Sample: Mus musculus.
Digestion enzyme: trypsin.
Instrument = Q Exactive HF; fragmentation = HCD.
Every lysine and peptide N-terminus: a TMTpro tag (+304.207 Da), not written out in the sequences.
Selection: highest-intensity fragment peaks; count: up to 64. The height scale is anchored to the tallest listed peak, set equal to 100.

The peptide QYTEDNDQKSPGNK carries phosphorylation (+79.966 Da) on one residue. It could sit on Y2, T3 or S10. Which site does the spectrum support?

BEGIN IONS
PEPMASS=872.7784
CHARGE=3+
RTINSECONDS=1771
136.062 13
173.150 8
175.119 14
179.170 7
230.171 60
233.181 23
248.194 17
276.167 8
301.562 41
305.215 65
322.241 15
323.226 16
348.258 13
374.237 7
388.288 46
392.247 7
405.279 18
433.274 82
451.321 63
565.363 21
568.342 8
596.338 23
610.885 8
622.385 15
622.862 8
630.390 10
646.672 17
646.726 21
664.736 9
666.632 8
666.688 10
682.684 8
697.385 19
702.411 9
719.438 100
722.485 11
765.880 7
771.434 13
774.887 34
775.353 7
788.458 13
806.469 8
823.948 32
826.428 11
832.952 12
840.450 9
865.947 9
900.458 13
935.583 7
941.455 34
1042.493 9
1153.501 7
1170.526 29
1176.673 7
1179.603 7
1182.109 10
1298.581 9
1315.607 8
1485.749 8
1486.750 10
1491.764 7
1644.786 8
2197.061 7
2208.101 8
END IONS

S10 carries the modification: QYTEDNDQKS[Phospho]PGNK. Judged by b3 at 697.385, b5 at 941.455 and b7 at 1170.526, the fit is to S10 and not to T3. Ion(s) b2 at 596.338, b5 at 941.455 and b7 at 1170.526: match for S10, no match for Y2.

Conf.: high
Peak annotations: 719.438 [y4], 433.274 [b1], 305.215 [cleaved tag], 451.321 [y1], 941.455 [b5], 1170.526 [b7], 596.338 [b2], 565.363 [y2], 697.385 [b3], 405.279 [a1], 622.385 [y3], 788.458 [y5-H3PO4], 900.458 [b10-H3PO4^2], 826.428 [b4], 865.947 [b9^2], 1298.581 [b8], 702.411 [y4-NH3], 568.342 [a2], 610.885 [y6-H3PO4^2], 1153.501 [b7-NH3]